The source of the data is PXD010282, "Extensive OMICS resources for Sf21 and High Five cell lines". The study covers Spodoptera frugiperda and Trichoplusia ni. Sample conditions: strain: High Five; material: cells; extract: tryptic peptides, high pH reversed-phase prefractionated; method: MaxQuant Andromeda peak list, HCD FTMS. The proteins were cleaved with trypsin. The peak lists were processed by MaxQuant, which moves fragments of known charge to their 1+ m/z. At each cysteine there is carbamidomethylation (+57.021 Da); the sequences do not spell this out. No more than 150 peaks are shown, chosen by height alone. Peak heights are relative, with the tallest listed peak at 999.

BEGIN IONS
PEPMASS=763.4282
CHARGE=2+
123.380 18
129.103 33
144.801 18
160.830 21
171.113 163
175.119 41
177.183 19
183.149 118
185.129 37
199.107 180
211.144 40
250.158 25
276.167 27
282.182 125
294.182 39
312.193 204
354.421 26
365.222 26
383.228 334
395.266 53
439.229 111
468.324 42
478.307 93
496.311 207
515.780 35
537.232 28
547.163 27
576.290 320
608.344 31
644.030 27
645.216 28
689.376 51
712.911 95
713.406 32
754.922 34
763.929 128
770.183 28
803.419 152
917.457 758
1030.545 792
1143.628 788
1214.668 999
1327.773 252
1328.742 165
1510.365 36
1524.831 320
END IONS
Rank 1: TPIALINNIHYTR (0.99)
Mass error: +0.4 ppm
Bonds covered: 12 of 12
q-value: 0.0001
Identified fragments: 1214.668 = y10 | 1030.545 = y8 | 1143.628 = y9 | 917.457 = y7 | 383.228 = b4 | 576.290 = y4 | 1327.773 = y11 | 496.311 = b5 | 312.193 = b3 | 199.107 = b2 | 171.113 = a2 | 803.419 = y6 | 282.182 = int(PIA) | 183.149 = int(PI-CO) | 439.229 = y3 | 712.911 = y12 2+ | 478.307 = b5-H2O | 395.266 = int(PIAL) | 689.376 = y5 | 175.119 = y1 | 211.144 = int(PI) | 294.182 = b3-H2O | 185.129 = int(IA) | 515.780 = y8 2+ | 754.922 = precursor-NH3 2+ | 713.406 = y12 2+ isotope | 276.167 = y2 | 365.222 = b4-H2O